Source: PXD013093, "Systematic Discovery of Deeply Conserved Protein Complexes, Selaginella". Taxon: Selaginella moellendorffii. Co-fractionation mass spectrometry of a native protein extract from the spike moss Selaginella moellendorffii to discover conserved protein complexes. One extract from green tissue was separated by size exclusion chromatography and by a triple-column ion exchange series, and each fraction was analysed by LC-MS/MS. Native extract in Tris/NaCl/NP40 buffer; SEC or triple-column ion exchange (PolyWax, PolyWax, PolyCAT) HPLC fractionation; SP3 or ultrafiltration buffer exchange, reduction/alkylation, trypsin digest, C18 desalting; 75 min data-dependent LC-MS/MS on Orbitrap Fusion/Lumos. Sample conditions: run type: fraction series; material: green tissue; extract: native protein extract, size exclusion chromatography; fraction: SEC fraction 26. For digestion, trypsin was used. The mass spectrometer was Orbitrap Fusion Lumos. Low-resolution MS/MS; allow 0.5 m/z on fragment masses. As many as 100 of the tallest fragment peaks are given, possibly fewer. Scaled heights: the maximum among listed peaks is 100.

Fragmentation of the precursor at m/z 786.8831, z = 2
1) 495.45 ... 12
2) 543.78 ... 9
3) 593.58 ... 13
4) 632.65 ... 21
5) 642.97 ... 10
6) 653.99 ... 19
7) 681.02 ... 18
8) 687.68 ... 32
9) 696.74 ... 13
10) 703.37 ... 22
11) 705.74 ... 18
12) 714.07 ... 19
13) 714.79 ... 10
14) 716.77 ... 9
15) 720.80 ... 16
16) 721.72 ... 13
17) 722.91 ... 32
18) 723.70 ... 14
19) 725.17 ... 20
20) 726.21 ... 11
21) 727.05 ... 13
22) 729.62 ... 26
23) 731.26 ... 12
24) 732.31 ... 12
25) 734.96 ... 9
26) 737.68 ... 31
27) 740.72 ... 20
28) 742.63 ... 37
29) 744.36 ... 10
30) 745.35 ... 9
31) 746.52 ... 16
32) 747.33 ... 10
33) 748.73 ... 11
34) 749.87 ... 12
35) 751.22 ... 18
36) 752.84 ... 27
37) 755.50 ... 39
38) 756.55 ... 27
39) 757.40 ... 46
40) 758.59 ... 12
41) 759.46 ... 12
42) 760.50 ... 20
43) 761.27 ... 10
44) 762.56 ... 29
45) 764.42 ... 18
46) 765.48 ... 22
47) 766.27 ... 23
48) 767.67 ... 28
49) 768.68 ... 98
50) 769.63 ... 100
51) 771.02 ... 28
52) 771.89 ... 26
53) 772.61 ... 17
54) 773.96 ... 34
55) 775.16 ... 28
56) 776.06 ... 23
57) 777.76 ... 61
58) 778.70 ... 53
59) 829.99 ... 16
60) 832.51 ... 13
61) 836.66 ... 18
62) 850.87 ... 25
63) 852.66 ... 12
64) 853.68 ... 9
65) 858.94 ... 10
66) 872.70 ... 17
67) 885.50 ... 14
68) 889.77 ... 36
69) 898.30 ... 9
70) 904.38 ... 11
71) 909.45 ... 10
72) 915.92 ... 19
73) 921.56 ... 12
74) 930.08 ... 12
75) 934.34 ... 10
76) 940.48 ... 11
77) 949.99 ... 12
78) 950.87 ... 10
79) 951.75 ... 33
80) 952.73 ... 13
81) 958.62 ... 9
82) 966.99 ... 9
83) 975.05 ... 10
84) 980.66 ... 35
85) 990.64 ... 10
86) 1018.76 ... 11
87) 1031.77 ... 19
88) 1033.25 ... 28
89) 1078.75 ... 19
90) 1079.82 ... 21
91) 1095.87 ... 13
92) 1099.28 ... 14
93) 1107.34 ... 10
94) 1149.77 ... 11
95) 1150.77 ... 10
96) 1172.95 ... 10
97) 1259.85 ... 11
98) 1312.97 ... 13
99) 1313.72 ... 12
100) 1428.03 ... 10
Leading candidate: KADYDKDLEAYNK
Chance of being right: 0.99
Next best: nothing close
Elemental formula: C69H105N17O25; Intensity explained: 11%; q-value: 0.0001; Residues whose order the peaks leave open: D3-D5, K6-D7, L8-E9, A10-K13
Explained peaks: [(495.45, "y(4)"), (737.68, "y(6)"), (980.66, "y(8)"), (687.68, "y(11)++"), (722.91, "y(12)++"), (703.37, "b(6)-H2O"), (777.76, "parent-H2O++")]